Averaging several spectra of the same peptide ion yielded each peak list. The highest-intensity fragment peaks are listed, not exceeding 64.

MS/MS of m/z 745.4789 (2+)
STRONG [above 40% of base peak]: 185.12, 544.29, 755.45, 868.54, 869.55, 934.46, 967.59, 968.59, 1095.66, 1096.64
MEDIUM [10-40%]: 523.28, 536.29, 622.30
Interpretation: IAPIQVIIVPIWK
Estimated probability: 90%
Modified residues: none; Monoisotopic mass: 1488.9432 Da; Explained intensity: 80%; Bonds covered: 5 of 12
Peak assignments:
- 755.45: y6
- 868.54: y7
- 967.59: y8
- 1095.66: y9
- 185.12: b2
- 523.28: b5
- 622.30: b6
- 869.55: y7 iso1
- 968.59: y8 iso1
- 1096.64: y9 iso1

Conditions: This sample is of Zea mays origin. Method used for fragmentation: HCD. Fragments were measured at unit resolution, so match them within 0.5 m/z.